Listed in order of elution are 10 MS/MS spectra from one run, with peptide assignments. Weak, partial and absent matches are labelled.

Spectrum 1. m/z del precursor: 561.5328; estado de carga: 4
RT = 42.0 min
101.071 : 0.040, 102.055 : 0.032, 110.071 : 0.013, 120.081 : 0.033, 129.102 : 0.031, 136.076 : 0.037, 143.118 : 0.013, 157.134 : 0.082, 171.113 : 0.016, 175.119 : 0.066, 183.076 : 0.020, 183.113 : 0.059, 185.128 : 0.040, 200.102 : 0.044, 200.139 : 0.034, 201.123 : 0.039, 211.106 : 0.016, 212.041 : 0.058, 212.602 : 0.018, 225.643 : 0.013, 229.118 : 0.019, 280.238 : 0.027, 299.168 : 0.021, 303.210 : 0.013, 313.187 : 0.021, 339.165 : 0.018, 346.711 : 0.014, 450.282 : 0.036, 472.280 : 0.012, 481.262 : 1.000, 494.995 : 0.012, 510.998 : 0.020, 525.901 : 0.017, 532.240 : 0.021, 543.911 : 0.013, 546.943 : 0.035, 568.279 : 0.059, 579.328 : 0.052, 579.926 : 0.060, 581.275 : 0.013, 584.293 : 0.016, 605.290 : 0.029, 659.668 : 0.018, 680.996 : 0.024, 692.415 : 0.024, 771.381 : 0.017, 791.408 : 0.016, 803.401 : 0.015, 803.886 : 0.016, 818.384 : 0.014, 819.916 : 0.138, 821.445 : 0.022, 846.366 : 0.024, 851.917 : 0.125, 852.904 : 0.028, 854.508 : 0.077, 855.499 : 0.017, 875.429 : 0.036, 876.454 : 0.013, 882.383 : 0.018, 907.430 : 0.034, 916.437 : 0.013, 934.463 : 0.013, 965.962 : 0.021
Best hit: LAQVEPGEH[Carbamidomethyl]VTGM[Oxidation]ELEFKR
Assignment confidence: 0.60
Runners-up: LAQVEPGE[Carbamidomethyl]HVTGM[Oxidation]ELEFKR (prob. 0.10)
The site of the modification is ambiguous.
Observed mass: 2242.102 Da
Assigned peaks for the first candidate: immonium Q (101.071), immonium E (102.055), immonium H (110.071), immonium F (120.081), a2 (157.134), y1 (175.119), b2 (185.128), y3++ (225.643), y2 (303.210), b3 (313.187), y5++ (346.711), y3 (450.282), y14+++ (568.279), y4 (579.328), y5 (692.415), y13++ (803.401), y14-CH4SO++ (819.916), y6 (821.445), y14++ (851.917), y15-H2O++ (907.430), y15++ (916.437), y16++ (965.962)

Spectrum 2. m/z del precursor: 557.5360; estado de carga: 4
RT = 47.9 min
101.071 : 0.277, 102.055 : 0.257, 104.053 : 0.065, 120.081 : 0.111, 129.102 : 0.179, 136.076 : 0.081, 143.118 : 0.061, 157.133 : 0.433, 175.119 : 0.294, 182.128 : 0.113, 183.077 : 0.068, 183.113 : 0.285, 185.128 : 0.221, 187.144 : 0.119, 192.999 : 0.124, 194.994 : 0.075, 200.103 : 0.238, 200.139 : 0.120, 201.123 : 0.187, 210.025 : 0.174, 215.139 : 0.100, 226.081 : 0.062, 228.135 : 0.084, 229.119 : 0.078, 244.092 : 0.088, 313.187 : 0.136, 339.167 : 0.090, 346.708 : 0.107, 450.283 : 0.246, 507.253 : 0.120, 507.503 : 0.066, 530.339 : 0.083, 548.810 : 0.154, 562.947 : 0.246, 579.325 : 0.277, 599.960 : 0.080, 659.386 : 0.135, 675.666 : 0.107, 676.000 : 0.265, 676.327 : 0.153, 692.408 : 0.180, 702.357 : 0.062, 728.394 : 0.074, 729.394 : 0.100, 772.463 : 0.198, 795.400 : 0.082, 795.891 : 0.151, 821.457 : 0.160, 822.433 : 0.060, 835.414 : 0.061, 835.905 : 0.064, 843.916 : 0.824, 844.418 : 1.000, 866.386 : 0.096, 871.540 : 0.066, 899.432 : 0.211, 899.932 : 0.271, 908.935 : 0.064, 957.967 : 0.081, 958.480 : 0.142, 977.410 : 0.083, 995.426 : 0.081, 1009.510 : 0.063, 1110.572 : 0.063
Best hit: LAQVEPGEH[Carbamidomethyl]VTGMELEFKR
Assignment confidence: 0.70
Runners-up: -
Observed mass: 2226.115 Da
Assigned peaks: immonium Q (101.071), immonium E (102.055), immonium M (104.053), immonium F (120.081), a2 (157.133), y1 (175.119), int. VT-H2O (183.113), b2 (185.128), int. AQ (200.103), int. QV-CO (200.139), int. VT (201.123), int. QV (228.135), int. VE (229.119), b3 (313.187), y5++ (346.708), y3 (450.283), y14+++ (562.947), y4 (579.325), y5 (692.408), y11++ (702.357), y6 (821.457), y14++ (843.916), y14++ M+1 (844.418), y15-H2O++ (899.432), y15-NH3++ (899.932), y16++ (957.967), y8 (1009.510)

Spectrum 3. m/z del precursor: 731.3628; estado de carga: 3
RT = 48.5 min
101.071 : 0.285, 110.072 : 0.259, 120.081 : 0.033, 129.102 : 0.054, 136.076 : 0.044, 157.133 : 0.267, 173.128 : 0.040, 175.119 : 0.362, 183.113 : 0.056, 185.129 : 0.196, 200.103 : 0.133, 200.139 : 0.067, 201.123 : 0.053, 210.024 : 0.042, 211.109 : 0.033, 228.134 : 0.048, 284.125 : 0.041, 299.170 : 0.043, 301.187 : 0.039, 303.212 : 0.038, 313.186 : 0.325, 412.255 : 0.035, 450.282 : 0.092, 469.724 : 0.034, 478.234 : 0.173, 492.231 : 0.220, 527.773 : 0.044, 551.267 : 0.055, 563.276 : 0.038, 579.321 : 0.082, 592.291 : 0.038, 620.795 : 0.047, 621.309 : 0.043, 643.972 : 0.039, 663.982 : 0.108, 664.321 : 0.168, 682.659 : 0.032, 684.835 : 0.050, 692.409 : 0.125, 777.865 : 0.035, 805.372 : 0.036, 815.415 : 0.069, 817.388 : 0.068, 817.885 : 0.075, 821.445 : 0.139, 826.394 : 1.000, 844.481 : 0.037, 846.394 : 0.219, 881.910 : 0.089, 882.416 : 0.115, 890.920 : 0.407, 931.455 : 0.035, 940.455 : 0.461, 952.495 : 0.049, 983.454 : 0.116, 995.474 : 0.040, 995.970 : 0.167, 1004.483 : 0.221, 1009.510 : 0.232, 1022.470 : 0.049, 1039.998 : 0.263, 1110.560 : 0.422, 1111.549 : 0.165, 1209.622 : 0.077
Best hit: LAQVEPGEHVTGMELEFKR + a sodium ion in place of a proton (+21.982 Da) (site open)
Assignment confidence: 0.90
Runners-up: -
Observed mass: 2191.067 Da
Assigned peaks: immonium Q (101.071), immonium H (110.072), immonium F (120.081), a2 (157.133), int. VT-CO (173.128), y1 (175.119), int. VT-H2O (183.113), b2 (185.129), int. AQ (200.103), int. QV-CO (200.139), int. VT (201.123), int. QV (228.134), int. EPG (284.125), int. AQV (299.170), y2 (303.212), b3 (313.186), b4 (412.255), y3 (450.282), b9++ (492.231), y4 (579.321), b11++ (592.291), b12++ (620.795), y5 (692.409), y13++ (777.865), y14-H2O++ (817.388), y14-NH3++ (817.885), y6 (821.445), y14++ (826.394), b8 (846.394), y15-H2O++ (881.910), y15-NH3++ (882.416), y15++ (890.920), y16-H2O++ (931.455), y16++ (940.455), y7 (952.495), b9 (983.454), y17-H2O++ (995.474), y17-NH3++ (995.970), y17++ (1004.483), y8 (1009.510), y18++ (1039.998), y9 (1110.560), y10 (1209.622)

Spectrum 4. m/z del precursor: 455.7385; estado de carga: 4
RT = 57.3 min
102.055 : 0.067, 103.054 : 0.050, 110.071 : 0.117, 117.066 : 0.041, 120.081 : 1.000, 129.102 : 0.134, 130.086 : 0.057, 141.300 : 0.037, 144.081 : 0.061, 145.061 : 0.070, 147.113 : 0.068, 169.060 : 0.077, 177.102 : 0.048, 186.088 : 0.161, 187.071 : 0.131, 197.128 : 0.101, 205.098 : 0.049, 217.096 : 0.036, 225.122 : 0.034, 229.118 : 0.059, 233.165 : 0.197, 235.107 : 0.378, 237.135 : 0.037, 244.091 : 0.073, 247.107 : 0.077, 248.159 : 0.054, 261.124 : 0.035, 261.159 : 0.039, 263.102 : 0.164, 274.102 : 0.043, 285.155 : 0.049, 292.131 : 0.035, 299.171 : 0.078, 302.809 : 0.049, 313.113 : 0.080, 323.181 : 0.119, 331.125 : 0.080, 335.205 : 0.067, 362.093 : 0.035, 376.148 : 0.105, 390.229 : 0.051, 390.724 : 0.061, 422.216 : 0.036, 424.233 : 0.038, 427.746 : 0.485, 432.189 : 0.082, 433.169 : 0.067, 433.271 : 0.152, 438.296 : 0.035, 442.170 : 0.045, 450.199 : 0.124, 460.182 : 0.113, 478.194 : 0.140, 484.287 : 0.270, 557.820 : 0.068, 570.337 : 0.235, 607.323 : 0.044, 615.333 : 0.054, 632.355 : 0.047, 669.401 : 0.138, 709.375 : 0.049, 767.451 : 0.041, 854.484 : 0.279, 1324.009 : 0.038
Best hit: SGEGFIDFIGQVHK[Carbamidomethyl]TK
Assignment confidence: 0.65
Runners-up: SGEGFIDFIGQVH[Carbamidomethyl]KTK (prob. 0.10)
The site of the modification is ambiguous.
Observed mass: 1818.925 Da
Assigned peaks for the first candidate: immonium E (102.055), immonium H (110.071), a2 (117.066), immonium F (120.081), y1-H2O (129.102), y1-NH3 (130.086), b2 (145.061), y1 (147.113), int. GE-H2O (169.060), int. GF-CO (177.102), int. GQ (186.088), int. GE (187.071), int. GF (205.098), int. ID (229.118), int. FI-CO (233.165), int. DF-CO (235.107), int. VH (237.135), int. GEG (244.091), y2 (248.159), int. FI (261.159), int. DF (263.102), b3 (274.102), int. GQV (285.155), int. IGQ (299.171), b4-H2O (313.113), int. HK[Carbamidomethyl] (323.181), b4 (331.125), y5++ (335.205), y6-H2O++ (390.229), y6-NH3++ (390.724), int. GQVH (422.216), y7++ (427.746), y3 (433.271), a5 (450.199), b5-H2O (460.182), b5 (478.194), y8++ (484.287), y9++ (557.820), y4 (570.337), y10++ (615.333), y5 (669.401), y7 (854.484)

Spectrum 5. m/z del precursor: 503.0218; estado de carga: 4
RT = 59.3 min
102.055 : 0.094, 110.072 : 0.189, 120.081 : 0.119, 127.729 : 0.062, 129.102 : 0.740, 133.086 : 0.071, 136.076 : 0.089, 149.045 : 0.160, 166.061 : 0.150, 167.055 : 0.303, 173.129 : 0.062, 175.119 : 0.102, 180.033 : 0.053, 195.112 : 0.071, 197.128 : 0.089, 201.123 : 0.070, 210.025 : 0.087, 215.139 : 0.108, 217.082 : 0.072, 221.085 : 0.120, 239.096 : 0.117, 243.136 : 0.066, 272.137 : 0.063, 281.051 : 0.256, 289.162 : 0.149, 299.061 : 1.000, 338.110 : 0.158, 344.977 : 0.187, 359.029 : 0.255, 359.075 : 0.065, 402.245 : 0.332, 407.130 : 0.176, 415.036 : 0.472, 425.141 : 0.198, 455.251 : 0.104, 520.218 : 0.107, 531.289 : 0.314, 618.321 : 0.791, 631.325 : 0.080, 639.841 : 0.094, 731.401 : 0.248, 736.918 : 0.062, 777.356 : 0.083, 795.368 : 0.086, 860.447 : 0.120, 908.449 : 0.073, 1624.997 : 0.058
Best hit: [Formyl]-HGDSLKEIKIEISELNR
Assignment confidence: 0.90
Runners-up: -
Intensity explained: 47% | Observed mass: 2008.058 Da
Assigned peaks: immonium E (102.055), immonium H (110.072), b1 (166.061), int. SL-CO (173.129), y1 (175.119), int. SL (201.123), int. EI-CO (215.139), int. SE (217.082), int. EI (243.136), y2-NH3 (272.137), y2 (289.162), b3 (338.110), y3 (402.245), b4-H2O (407.130), b4 (425.141), b5-H2O (520.218), y4 (531.289), y5 (618.321), b11-NH3++ (631.325), b11++ (639.841), y6 (731.401), b7-H2O (777.356), b7 (795.368), y7 (860.447), b8 (908.449)

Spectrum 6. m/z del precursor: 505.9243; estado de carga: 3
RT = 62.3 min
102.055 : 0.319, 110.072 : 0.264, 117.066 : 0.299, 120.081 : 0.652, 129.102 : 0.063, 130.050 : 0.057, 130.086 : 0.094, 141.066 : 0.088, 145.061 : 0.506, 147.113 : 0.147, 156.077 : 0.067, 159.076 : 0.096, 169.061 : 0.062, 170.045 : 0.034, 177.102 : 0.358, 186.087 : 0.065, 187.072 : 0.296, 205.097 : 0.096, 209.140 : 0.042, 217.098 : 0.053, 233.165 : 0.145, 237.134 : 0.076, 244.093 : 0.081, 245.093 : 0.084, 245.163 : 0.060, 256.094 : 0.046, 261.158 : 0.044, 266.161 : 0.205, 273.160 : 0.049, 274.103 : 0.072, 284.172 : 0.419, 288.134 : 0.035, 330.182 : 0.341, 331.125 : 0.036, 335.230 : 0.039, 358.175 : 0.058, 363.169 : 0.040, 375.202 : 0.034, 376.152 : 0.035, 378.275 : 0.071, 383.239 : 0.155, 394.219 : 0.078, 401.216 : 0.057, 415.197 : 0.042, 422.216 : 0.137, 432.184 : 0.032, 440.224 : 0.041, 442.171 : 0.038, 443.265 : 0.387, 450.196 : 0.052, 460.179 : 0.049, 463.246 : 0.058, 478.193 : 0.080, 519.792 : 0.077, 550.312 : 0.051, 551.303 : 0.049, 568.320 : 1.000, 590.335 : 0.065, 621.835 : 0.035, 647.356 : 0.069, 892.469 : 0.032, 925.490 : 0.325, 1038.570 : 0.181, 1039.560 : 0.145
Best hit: SGEGFID[Dehydrated]FIGQVHK
Assignment confidence: 0.85
Runners-up: -
Intensity explained: 77% | Observed mass: 1514.751 Da
Assigned peaks: immonium E (102.055), immonium H (110.072), a2 (117.066), immonium F (120.081), y1-H2O (129.102), y1-NH3 (130.086), b2 (145.061), y1 (147.113), int. GE-CO (159.076), int. GE-H2O (169.061), int. GF-CO (177.102), int. GQ (186.087), int. GE (187.072), int. GF (205.097), int. VH-CO (209.140), int. D[Dehydrated]F-CO (217.098), int. FI-CO (233.165), int. VH (237.134), int. GEG (244.093), int. D[Dehydrated]F (245.093), b3-H2O (256.094), int. FI (261.158), y2-H2O (266.161), b3 (274.103), y2 (284.172), b4 (331.125), int. FID[Dehydrated] (358.175), y3 (383.239), int. GFID[Dehydrated] (415.197), int. GQVH (422.216), a5 (450.196), b5-H2O (460.179), y8++ (463.246), b5 (478.193), y9++ (519.792), y5 (568.320), y11++ (621.835), y8 (925.490), y9 (1038.570)

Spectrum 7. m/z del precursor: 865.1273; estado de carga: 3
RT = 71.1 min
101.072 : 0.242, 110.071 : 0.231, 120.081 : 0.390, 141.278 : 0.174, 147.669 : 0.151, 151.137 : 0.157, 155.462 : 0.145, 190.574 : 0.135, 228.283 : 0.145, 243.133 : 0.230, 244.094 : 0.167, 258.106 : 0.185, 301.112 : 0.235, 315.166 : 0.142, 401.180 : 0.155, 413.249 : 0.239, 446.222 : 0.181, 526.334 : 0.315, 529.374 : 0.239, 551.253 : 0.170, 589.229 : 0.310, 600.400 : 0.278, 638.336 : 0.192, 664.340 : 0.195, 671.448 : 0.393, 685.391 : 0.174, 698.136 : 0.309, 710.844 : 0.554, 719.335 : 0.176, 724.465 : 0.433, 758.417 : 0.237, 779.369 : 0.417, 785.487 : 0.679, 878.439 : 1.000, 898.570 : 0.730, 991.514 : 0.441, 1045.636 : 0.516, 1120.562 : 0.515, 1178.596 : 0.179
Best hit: LGEHNINVLEGDEQFINAAK[Formyl]IIK
Assignment confidence: 0.35
Runners-up: -
Observed mass: 2592.360 Da
Assigned peaks: immonium Q (101.072), immonium H (110.071), immonium F (120.081), y4 (529.374), b5 (551.253), y5 (600.400), b6 (664.340), y6 (671.448), b13++ (710.844), y7 (785.487), y8 (898.570), y9 (1045.636)

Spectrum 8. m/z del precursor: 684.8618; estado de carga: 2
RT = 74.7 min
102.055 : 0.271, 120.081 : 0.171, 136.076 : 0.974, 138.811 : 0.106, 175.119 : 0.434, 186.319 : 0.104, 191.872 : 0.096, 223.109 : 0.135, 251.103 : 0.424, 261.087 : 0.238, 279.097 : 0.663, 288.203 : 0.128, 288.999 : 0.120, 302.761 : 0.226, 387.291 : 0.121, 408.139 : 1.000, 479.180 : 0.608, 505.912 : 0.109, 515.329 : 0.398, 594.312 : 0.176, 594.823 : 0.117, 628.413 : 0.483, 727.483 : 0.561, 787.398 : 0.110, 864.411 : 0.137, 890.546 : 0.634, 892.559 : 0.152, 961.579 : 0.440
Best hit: [Formyl]-SYEAYVLNIIR
Assignment confidence: 0.90
Runners-up: -
Intensity explained: 79% | Observed mass: 1367.709 Da
Assigned peaks: immonium E (102.055), immonium Y (136.076), y1 (175.119), a2 (251.103), b2-H2O (261.087), b2 (279.097), y2 (288.203), b3 (408.139), b4 (479.180), y4 (515.329), y5 (628.413), y6 (727.483), y7 (890.546), y8 (961.579)

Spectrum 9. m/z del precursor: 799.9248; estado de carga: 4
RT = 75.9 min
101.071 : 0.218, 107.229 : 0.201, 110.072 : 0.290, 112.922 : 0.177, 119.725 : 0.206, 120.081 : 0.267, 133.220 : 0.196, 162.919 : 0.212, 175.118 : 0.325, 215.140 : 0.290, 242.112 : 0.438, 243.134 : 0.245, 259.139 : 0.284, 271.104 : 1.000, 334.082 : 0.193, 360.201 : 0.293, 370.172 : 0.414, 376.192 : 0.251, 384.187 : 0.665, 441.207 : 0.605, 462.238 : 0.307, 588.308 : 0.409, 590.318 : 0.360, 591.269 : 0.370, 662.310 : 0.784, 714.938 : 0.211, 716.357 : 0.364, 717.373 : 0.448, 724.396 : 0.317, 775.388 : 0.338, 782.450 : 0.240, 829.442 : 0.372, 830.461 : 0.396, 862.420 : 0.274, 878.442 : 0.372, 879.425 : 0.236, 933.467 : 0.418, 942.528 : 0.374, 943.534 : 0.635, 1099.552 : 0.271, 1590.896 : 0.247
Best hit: [Formyl]-NVQALEIELQSQLALKQSLEASLAETEGR
Assignment confidence: 0.40
Runners-up: -
Observed mass: 3195.670 Da
Assigned peaks: immonium Q (101.071), y1 (175.118), b2 (242.112), b3 (370.172), b4 (441.207), y4 (462.238), y11++ (588.308), y5 (591.269), y6 (662.310), y7 (775.388), y8 (862.420), y9 (933.467)

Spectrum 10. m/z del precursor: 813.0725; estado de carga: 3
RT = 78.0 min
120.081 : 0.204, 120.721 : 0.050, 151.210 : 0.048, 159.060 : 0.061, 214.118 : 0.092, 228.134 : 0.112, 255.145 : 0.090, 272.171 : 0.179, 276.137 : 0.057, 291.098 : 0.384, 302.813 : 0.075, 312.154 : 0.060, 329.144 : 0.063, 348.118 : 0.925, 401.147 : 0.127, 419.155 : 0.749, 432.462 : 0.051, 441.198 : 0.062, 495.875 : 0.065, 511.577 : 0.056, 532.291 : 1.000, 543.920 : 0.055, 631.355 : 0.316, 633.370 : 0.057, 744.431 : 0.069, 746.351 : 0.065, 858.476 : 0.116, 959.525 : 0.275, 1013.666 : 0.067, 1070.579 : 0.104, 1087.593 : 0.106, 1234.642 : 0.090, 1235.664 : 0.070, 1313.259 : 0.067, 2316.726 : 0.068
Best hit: [Formyl]-FDGALNVDLTEFQTNLVPYPR
Assignment confidence: 0.90
Runners-up: -
Intensity explained: 83% | Observed mass: 2436.196 Da
Assigned peaks: immonium F (120.081), int. NV (214.118), int. LN (228.134), y2-NH3 (255.145), y2 (272.171), b2 (291.098), int. NVD (329.144), b3 (348.118), b4-H2O (401.147), b4 (419.155), y4 (532.291), y5 (631.355), y6 (744.431), y7 (858.476), y8 (959.525), y9-NH3 (1070.579), y9 (1087.593), y10 (1234.642)

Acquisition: Organisms in this study: Mus musculus and Rattus norvegicus. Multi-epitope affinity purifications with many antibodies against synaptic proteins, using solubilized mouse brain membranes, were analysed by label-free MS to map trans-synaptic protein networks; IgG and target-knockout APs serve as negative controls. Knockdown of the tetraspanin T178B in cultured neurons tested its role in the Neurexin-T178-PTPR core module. Proteins were proteolysed with trypsin.